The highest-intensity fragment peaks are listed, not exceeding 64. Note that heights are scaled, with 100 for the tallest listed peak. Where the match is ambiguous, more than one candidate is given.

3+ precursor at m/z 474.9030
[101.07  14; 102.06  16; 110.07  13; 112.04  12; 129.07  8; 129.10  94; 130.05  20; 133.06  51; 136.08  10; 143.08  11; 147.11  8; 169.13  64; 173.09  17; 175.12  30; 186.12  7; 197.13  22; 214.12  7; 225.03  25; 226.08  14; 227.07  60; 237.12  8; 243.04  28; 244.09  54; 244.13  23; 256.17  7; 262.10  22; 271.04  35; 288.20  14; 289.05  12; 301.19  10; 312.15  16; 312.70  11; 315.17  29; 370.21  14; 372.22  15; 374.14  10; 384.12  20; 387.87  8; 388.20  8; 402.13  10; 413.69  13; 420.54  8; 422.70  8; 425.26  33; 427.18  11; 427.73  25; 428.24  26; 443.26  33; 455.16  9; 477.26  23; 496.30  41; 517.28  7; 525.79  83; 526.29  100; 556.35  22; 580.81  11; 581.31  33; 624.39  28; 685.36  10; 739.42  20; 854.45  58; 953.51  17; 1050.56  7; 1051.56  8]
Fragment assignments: 175.12 -> y1 +R; 288.20 -> y2 +I; 425.26 -> y3 +H; 496.30 -> y4 +A; 624.39 -> y5 +K; 312.70 -> y5 2+; 739.42 -> y6 +D; 370.21 -> y6 2+; 854.45 -> y7 +D; 427.73 -> y7 2+; 953.51 -> y8 +V; 477.26 -> y8 2+; 1050.56 -> y9 +P; 525.79 -> y9 2+; 130.05 -> b1 +[Acetyl]-S; 580.81 -> y10-H2O 2+; 581.31 -> y10-NH3 2+; 227.07 -> b2-H2O; 102.06 -> a1; 312.15 -> int(PVD); 315.17 -> int(DKA); 427.18 -> int(PVDD); 101.07 -> imm Q; 110.07 -> imm H; 526.29 -> y9 2+ M+1; 1051.56 -> y9 M+1
Sequence: [Acetyl]-SDQPVDDKAHIR, firm, 99%
PTMs: acetylation on the N-terminus | Precursor mass error: -1.9 ppm | Share of listed intensity explained: 49% | Backbone bonds with an ion: 10 of 11 | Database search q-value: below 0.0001

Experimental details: The sample analysed here came from Amycolatopsis mediterranei S699. Sample conditions: material: cells. The protease here was trypsin. The instrument used was Q Exactive.